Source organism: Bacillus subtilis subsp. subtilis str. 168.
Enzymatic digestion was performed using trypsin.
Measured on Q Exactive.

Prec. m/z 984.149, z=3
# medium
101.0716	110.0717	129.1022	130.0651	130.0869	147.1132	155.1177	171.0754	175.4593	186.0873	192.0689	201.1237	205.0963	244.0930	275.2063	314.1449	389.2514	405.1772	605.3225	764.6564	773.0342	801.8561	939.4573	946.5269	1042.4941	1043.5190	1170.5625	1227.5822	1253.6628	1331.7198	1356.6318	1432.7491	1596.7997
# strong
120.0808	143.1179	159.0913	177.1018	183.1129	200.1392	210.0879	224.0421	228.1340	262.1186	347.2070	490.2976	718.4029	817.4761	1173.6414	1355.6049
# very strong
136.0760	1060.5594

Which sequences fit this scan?
GFGIGYHFYQGQYTSAINEVLDTNKK
Assignment confidence: very high, 99%

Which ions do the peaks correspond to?
147.1132 (y(1)), 275.2063 (y(2)), 389.2514 (y(3)), 490.2976 (y(4)), 605.3225 (y(5)), 718.4029 (y(6)), 817.4761 (y(7)), 946.5269 (y(8)), 1060.5594 (y(9)), 1173.6414 (y(10)), 1331.7198 (y(12)), 1432.7491 (y(13)), 205.0963 (b(2)), 262.1186 (b(3)), 1042.4941 (b(9)), 1227.5822 (b(11)), 1355.6049 (b(12)), 129.1022 (y(1)-18), 130.0869 (y(1)-17), 1043.5190 (y(9)-17), 801.8561 (b(14)-17(2+)), 177.1018 (a(2)), 186.0873 (internal-QG), 200.1392 (internal-IN-28), 228.1340 (internal-IN), 244.0930 (internal-NE), 314.1449 (internal-QGQ), 101.0716 (immonium Q), 110.0717 (immonium H), 120.0808 (immonium F), 136.0760 (immonium Y)

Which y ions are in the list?
y1, y2, y3, y4, y5, y6, y7, y8, y9, y10, y12 and y13.